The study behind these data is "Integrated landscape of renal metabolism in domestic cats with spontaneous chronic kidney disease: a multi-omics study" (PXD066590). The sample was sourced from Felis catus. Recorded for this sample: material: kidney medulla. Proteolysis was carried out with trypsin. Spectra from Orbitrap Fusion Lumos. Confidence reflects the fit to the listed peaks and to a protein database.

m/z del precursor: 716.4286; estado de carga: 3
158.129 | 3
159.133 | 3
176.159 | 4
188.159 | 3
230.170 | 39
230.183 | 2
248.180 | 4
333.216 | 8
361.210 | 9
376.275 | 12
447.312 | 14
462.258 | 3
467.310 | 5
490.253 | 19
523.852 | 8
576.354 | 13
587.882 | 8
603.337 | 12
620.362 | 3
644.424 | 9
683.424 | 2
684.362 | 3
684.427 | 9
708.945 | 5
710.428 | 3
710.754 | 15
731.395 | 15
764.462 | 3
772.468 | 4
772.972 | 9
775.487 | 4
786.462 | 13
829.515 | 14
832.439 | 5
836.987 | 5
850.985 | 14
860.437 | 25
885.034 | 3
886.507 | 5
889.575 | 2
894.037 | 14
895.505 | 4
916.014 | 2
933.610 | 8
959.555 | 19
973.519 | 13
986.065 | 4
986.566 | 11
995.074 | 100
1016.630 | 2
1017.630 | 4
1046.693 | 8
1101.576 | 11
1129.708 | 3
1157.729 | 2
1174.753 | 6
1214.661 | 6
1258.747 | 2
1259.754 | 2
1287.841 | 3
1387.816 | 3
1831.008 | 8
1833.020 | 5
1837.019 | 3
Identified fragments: 230.170 intact tag; 333.216 a1; 361.210 b1; 376.275 y1; 447.312 y2; 462.258 a2; 467.310 y4^2; 490.253 b2; 523.852 y5^2; 576.354 y3; 587.882 y6^2; 603.337 b3; 644.424 y7^2; 708.945 y8^2; 710.428 prec-H2O^3; 710.754 prec-NH3^3; 731.395 b4; 764.462 y9-NH3^2; 772.972 y9^2; 786.462 b9^2; 829.515 y10^2; 832.439 a5; 850.985 b10^2; 860.437 b5; 885.034 y11-H2O^2; 886.507 b11^2; 894.037 y11^2; 933.610 y4; 973.519 b6; 1046.693 y5; 1101.576 b7; 1157.729 y6-NH3; 1174.753 y6; 1214.661 b8; 1287.841 y7
Matches:
#1 (tmt)-MEIQEIQLK(tmt)EAK(tmt): toss-up, 50%
#2 (tmt)-MELQEIQLK(tmt)EAK(tmt): toss-up, 50%
Observed mass: 2146.264 Da